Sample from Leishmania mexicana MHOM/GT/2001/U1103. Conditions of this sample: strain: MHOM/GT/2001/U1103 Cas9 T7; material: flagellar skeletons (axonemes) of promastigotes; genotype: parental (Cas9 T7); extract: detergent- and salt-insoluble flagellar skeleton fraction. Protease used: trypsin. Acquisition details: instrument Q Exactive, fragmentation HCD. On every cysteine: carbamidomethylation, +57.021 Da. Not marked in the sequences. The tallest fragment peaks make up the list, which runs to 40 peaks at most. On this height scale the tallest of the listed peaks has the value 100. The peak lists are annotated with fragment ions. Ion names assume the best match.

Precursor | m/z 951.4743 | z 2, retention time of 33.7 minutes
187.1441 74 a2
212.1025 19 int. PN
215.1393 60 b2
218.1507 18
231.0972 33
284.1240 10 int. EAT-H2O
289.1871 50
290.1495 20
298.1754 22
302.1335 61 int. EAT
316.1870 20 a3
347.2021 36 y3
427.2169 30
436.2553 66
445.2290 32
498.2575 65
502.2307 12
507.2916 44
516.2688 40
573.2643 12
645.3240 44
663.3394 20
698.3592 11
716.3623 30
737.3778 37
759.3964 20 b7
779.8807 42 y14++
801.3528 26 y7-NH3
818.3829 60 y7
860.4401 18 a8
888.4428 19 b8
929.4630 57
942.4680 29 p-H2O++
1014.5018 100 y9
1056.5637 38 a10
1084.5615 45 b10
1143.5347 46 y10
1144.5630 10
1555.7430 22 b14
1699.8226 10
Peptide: TLESATREPVPNMEATR (90%)
PTMs: none; Monoisotopic mass: 1900.9313 Da; Explained intensity: 53%; Protein match: Uncharacterized protein (LMXM_14_0120, E9APK6); Organism: Leishmania mexicana; Neutral mass: 1900.934 Da; Order not shown by the fragments: T1-L2, S4-R7, P9-V10, P11-E14, A15-R17